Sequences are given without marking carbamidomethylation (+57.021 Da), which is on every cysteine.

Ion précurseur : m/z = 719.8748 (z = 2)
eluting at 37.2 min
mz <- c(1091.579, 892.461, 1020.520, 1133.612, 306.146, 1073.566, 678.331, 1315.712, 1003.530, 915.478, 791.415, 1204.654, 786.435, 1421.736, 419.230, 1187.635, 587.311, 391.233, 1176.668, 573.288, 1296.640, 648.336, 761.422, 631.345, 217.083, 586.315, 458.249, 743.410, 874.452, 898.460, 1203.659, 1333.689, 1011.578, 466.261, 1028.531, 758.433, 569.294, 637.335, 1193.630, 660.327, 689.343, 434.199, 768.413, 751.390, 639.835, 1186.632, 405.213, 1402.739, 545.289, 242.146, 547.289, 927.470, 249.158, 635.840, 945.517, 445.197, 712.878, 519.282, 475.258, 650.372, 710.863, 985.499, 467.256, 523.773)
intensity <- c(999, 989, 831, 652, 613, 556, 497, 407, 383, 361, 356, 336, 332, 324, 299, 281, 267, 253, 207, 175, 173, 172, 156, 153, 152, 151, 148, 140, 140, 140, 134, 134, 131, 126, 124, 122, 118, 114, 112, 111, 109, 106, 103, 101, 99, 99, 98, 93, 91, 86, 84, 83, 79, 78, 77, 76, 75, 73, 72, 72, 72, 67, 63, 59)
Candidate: AAYIQTLKDSLES (very high, 99%)
PTMs: none
Formula: C63H103N15O23
Monoisotopic mass: 1437.7351 Da
Bond coverage: 8 of 12
Protein: Small ribosomal subunit protein bS21 (rpsU, A5FIL0)
Location: 52-64
Protein's organism: Flavobacterium johnsoniae
Residues the ladder does not order: A1-Y3, K8-S10
Labelled peaks: 217.083 y2-H2O; 306.146 b3; 391.233 a4; 405.213 internal-YIQ; 419.230 b4; 445.197 internal-DSLE; 547.289 b5; 639.835 y11-H2O++; 648.336 b6; 660.327 y6-H2O; 678.331 y6; 710.863 precursor-H2O++; 743.410 b7-H2O; 761.422 b7; 791.415 y7; 874.452 y8-H2O; 892.461 y8; 1020.520 y9; 1073.566 b10-H2O; 1091.579 b10; 1133.612 y10; 1176.668 a11; 1186.632 b11-H2O; 1187.635 b11-NH3; 1204.654 b11; 1333.689 b12

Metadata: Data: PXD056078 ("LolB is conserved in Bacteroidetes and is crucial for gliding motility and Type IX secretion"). The sample was taken from Flavobacterium johnsoniae. Digestion enzyme: trypsin. Measured on timsTOF Pro.